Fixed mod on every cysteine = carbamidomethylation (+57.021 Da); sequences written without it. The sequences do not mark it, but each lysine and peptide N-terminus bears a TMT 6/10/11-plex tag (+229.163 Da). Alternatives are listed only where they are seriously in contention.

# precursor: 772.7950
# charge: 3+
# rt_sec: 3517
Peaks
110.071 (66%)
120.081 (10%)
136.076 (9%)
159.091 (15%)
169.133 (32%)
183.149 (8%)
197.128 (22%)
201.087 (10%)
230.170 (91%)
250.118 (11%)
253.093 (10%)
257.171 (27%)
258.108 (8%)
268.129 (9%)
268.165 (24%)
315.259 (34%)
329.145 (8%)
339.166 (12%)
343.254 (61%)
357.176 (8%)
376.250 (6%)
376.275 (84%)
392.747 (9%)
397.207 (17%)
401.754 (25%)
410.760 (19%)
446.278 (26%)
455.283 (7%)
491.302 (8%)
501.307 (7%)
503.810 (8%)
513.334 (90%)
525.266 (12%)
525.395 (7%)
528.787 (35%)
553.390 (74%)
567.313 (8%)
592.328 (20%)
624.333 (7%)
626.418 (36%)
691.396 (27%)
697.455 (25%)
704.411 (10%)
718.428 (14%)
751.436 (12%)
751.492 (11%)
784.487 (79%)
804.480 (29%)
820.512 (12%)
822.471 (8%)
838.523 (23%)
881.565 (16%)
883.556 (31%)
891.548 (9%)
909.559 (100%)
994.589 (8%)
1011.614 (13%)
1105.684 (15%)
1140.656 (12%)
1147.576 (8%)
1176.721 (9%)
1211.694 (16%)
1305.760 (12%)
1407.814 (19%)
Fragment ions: 110.071 -> imm(H); 169.133 -> internal PV-CO; 197.128 -> internal PV; 201.087 -> internal AE; 230.170 -> intact tag; 257.171 -> y2++; 258.108 -> internal EQ; 268.165 -> internal APV; 315.259 -> a1; 329.145 -> internal AEQ; 339.166 -> internal EQV-H2O; 343.254 -> b1; 357.176 -> internal EQV; 376.275 -> y1; 392.747 -> y5++; 397.207 -> internal PVAE; 513.334 -> y2; 525.266 -> internal PVAEQ; 525.395 -> a3; 553.390 -> b3; 567.313 -> internal PLPTSA; 624.333 -> internal PVAEQV; 626.418 -> y3; 697.455 -> y4; 704.411 -> y11++; 751.492 -> b5; 784.487 -> y5; 820.512 -> b6-H2O; 838.523 -> b6; 881.565 -> a7; 883.556 -> y6; 891.548 -> b7-H2O; 909.559 -> b7; 994.589 -> y7-NH3; 1011.614 -> y7; 1105.684 -> b9; 1140.656 -> y8; 1176.721 -> b10; 1211.694 -> y9; 1305.760 -> b11; 1407.814 -> y11
Best hit: IPLPTSAPVAEQVSALHK
Probability: 0.99
Modified residues: only the fixed ones
Chemical formula: C100[13C]8H180N24[15N]2O29
Intensity explained: 78%
Bond coverage: 14 of 17
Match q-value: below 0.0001
Protein match: Beta-ureidopropionase (Upb1, Q8VC97)
Residues: 81-98
Neutral mass: 2315.363 Da
Order not shown by the fragments: P2-L3, P4-T5, P8-V9

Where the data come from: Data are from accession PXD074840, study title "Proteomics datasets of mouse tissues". The sample was prepared from Mus musculus. Peptides were generated by digestion with trypsin. Instrument: Orbitrap Exploris 240 (fragmentation by HCD).